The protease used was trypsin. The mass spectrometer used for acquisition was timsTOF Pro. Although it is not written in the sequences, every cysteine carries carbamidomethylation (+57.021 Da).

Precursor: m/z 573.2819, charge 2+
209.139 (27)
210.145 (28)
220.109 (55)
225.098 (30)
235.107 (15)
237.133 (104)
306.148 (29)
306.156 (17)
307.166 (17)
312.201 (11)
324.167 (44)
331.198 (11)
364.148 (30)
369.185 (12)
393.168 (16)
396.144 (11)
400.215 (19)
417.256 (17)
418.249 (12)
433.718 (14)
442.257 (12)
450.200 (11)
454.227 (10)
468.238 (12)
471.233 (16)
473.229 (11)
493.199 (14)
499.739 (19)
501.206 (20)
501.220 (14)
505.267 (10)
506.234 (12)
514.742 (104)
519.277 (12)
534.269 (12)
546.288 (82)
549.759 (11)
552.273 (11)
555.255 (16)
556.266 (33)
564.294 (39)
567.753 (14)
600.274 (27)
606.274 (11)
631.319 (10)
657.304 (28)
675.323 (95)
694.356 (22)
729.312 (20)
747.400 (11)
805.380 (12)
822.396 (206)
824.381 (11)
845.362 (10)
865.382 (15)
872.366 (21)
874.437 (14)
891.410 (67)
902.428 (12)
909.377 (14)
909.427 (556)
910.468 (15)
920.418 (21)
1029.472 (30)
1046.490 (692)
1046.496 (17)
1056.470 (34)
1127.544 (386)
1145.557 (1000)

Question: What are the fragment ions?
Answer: 546.288 = y4, 675.323 = y5, 822.396 = y6, 909.427 = y7, 1046.490 = y8, 237.133 = b2, 324.167 = b3, 471.233 = b4, 600.274 = b5, 729.312 = b6, 400.215 = y3-NH3, 657.304 = y5-H2O, 805.380 = y6-NH3, 891.410 = y7-H2O, 1029.472 = y8-NH3, 514.742 = y8-H2O^2, 306.156 = b3-H2O, 824.381 = b7-H2O, 209.139 = a2, 1145.557 = parent, 225.098 = int(HS), 235.107 = int(SF), 364.148 = int(SFE), 501.206 = int(HSFE), 501.220 = int(EELE)

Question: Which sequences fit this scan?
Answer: VHSFEELER
Confidence: 99%